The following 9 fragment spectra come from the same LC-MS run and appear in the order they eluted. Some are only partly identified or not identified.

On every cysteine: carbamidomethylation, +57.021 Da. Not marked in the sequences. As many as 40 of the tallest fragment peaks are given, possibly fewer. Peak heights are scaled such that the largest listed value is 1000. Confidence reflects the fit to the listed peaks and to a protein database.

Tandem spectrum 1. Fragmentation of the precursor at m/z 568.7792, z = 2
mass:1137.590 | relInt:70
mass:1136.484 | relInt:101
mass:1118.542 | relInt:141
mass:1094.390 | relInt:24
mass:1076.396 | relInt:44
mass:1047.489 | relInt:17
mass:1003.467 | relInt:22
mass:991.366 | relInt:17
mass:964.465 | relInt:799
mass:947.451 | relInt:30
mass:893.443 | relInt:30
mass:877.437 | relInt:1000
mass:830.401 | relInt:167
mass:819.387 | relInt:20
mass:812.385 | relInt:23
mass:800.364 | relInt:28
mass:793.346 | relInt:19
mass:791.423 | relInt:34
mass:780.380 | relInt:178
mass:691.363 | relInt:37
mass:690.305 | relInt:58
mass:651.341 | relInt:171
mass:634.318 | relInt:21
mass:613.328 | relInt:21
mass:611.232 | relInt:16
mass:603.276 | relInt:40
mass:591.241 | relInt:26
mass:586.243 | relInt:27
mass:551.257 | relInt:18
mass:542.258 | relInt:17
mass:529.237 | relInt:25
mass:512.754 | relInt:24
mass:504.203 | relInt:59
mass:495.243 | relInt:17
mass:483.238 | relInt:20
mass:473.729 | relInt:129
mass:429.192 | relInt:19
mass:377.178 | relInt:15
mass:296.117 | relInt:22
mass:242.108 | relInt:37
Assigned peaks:
y5+ 651.341
y6+ +E 780.380
y7+ +P 877.437
y8+ +S 964.465
y5-NH3+ 634.318
y8-NH3+ 947.451
y8-H2O++ 473.729
internal-PENYV 603.276
Peptide: ATSPENYVQK (90%)
Explained intensity: 66%
Observed mass: 1135.544 Da

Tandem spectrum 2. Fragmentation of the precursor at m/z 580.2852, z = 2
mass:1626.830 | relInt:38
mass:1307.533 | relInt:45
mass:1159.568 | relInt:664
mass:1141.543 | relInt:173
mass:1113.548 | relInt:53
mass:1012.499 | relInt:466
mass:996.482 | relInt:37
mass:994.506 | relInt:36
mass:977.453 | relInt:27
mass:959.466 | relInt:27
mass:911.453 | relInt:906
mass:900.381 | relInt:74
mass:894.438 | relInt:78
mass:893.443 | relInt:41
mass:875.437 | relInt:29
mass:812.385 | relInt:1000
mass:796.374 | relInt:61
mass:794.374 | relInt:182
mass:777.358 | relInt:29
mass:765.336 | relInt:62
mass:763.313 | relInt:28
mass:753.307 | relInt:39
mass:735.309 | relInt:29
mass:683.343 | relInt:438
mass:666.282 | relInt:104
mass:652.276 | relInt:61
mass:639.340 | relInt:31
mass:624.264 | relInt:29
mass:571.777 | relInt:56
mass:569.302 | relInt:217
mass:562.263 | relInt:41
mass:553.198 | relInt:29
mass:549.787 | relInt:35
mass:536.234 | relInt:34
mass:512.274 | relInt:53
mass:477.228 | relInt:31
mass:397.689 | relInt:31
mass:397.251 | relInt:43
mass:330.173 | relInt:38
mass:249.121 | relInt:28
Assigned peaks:
y3+ +HIK 397.251
y4+ +D 512.274
y5+ +G 569.302
y6+ +N 683.343
y7+ +E 812.385
y8+ +V 911.453
y9+ +T 1012.499
b2+ +FT 249.121
b4+ +VE 477.228
b7+ +NGD 763.313
b8+ +H 900.381
y7-H2O+ 794.374
y7-H2O++ 397.689
y8-H2O+ 893.443
y8-NH3+ 894.438
y9-H2O+ 994.506
b3-H2O+ 330.173
precursor-NH3++ 571.777
precursor+ 1159.568
Peptide: FTVENGDHIK (99%)
Explained intensity: 81%
Observed mass: 1158.556 Da

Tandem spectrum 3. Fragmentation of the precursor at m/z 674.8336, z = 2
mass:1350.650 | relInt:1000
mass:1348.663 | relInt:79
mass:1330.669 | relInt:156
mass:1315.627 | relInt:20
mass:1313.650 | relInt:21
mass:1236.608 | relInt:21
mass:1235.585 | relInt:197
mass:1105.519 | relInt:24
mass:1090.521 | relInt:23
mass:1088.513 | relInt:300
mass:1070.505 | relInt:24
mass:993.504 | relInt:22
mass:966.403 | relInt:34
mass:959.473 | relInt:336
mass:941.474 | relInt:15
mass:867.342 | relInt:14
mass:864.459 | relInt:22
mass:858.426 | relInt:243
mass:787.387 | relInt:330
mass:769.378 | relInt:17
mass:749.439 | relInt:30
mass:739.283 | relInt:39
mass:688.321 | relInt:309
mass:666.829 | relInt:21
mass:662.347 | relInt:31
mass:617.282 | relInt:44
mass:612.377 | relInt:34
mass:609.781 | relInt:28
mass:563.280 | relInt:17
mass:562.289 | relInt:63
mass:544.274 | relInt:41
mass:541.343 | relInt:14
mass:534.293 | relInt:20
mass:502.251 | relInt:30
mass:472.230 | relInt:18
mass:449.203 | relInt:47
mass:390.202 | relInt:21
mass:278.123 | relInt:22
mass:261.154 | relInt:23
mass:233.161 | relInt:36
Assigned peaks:
y5+ 502.251
y6+ +D 617.282
y7+ +A 688.321
y8+ +V 787.387
y9+ +A 858.426
y10+ +T 959.473
y11+ +E 1088.513
y12+ +F 1235.585
b2+ +IF 261.154
b3+ +E 390.202
b5+ +TA 562.289
b11+ 1105.519
y8-H2O+ 769.378
y10-H2O+ 941.474
y11-H2O+ 1070.505
y12-NH3++ 609.781
b5-H2O+ 544.274
a2+ 233.161
precursor+ 1348.663
internal-FETA 449.203
Peptide: IFETAVADNGSPK (99%)
Explained intensity: 58%
Observed mass: 1347.653 Da
Probable second peptide in the scan: DLEEDHAGVPLR [z=2] - y5+ 541.343, y6+ 612.377, b6+ 739.283, y7+ 749.439, y8+ 864.459, b8+ 867.342, y9+ 993.504

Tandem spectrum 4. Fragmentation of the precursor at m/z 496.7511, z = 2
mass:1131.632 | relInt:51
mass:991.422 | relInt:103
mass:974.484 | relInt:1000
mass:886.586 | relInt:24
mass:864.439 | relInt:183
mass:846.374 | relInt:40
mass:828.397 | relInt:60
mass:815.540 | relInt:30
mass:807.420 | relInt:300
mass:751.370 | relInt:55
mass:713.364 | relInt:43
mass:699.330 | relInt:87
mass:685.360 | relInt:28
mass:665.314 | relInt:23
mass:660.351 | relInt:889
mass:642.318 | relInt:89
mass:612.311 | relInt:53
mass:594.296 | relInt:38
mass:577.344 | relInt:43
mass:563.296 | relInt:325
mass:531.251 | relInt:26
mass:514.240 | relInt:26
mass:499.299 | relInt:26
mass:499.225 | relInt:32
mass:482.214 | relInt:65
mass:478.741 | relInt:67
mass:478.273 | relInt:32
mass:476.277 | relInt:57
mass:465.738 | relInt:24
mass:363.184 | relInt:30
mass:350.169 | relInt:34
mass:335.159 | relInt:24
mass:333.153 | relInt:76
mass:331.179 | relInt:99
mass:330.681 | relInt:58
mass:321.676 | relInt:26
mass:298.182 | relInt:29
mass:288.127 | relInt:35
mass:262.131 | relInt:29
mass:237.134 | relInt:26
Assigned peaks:
y3+ +TDK 363.184
y5+ +SI 563.296
y6+ +P 660.351
y6++ 330.681
y7+ +F 807.420
y8+ +G 864.439
b3+ +QGF 333.153
y6-H2O++ 321.676
b5-H2O+ 499.225
b6-H2O+ 612.311
b7-H2O+ 713.364
Peptide: QGFPSITDK (99%)
Explained intensity: 47%
Observed mass: 991.488 Da

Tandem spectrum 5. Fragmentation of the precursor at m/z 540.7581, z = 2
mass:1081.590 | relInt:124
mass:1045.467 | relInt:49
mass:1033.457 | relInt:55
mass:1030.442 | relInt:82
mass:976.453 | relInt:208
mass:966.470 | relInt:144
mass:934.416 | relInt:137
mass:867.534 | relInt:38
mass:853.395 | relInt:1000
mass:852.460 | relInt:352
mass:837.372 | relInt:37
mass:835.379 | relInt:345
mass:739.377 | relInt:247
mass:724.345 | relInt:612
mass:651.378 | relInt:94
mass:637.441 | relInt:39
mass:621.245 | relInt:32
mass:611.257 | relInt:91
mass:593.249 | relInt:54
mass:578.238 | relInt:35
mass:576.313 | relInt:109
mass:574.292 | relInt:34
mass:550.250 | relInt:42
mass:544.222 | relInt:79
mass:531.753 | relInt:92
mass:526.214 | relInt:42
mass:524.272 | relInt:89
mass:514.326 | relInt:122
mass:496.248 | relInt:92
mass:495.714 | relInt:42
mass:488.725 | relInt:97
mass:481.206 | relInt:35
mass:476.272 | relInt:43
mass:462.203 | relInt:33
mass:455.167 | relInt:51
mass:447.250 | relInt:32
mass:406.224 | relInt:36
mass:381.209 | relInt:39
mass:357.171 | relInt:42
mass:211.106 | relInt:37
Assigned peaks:
y3+ +AYK 381.209
y4+ +D 496.248
y5+ +D 611.257
y6+ +L 724.345
y7+ +E 853.395
y8+ +L 966.470
b3+ +NLE 357.171
b8+ 934.416
y5-H2O+ 593.249
y7-H2O+ 835.379
b2-NH3+ 211.106
precursor-H2O++ 531.753
Peptide: NLELDDAYK (99%)
Explained intensity: 54%
Observed mass: 1079.502 Da

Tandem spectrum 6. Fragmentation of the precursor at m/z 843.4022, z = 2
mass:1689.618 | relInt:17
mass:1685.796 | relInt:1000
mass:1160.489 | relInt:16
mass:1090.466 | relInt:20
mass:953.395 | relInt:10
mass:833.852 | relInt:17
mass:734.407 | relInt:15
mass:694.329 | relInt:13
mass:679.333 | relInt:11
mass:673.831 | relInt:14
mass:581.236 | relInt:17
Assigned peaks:
y9+ 1160.489
b7+ 734.407
Peptide: LADILAHESQLCCR (60%)
Observed mass: 1684.790 Da

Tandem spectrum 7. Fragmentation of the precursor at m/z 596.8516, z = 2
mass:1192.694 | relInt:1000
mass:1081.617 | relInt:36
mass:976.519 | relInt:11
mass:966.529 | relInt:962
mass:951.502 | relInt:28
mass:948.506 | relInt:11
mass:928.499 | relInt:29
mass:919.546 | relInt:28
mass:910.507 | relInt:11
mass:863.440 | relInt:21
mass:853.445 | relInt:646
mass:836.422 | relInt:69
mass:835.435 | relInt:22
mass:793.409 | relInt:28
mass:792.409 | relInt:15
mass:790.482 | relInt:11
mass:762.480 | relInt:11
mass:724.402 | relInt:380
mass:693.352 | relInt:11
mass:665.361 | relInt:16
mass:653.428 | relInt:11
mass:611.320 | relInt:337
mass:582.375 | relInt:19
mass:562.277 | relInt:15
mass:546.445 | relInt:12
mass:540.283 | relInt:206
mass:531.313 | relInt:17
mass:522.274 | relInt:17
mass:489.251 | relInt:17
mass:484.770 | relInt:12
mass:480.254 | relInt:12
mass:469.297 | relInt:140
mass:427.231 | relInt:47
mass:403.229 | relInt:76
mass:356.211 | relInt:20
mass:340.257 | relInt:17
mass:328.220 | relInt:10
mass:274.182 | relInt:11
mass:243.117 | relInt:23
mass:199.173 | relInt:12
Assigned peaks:
y2+ +VR 274.182
y3+ +E 403.229
y4+ +H 540.283
y5+ +A 611.320
y6+ +I 724.402
y7+ +E 853.445
y7++ 427.231
y8+ +I 966.529
b3+ +LII 340.257
b4+ +E 469.297
b5+ +I 582.375
b7+ +AH 790.482
y4-H2O+ 522.274
y7-H2O+ 835.435
y7-NH3+ 836.422
y8-H2O+ 948.506
a7+ 762.480
precursor+ 1192.694
Peptide: LIIEIAHEVR (99%)
Explained intensity: 91%
Observed mass: 1191.689 Da

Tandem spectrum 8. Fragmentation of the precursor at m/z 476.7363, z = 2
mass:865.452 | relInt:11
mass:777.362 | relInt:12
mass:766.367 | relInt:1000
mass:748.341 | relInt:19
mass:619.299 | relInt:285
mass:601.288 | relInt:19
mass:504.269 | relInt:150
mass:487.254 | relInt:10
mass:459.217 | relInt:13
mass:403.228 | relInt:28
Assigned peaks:
y3+ +LDR 403.228
y4+ +T 504.269
y5+ +D 619.299
y6+ +F 766.367
y4-NH3+ 487.254
y5-H2O+ 601.288
Peptide: SVFDTLDR (99%)
Explained intensity: 97%
Observed mass: 951.458 Da

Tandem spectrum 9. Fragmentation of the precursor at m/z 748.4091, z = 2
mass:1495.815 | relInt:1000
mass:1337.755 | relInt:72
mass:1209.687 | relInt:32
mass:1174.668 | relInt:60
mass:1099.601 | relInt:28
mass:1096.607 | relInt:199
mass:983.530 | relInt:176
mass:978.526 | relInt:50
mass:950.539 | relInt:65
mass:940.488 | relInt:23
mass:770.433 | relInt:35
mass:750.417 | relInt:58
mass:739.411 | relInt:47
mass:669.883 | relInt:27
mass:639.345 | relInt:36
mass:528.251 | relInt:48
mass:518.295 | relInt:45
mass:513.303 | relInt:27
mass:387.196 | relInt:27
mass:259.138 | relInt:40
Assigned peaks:
y4+ 518.295
y9+ 983.530
y10+ +I 1096.607
y11+ +I 1209.687
y12+ +Q 1337.755
b5+ 513.303
b8+ +GSL 770.433
b10+ +AH 978.526
y3-H2O+ 387.196
b7-H2O+ 639.345
b12-H2O+ 1174.668
a3+ 259.138
a10+ 950.539
precursor-H2O++ 739.411
precursor+ 1495.815
Peptide: ASQIIGSLAHLTER (90%)
Explained intensity: 91%
Observed mass: 1494.804 Da

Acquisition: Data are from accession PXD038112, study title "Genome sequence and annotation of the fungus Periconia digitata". Sample organism: Periconia digitata. The sample: strain: Y3 (CNCM I-4278); material: mycelium. Enzymatic digestion was performed using trypsin. The experiment used timsTOF Pro as its mass spectrometer.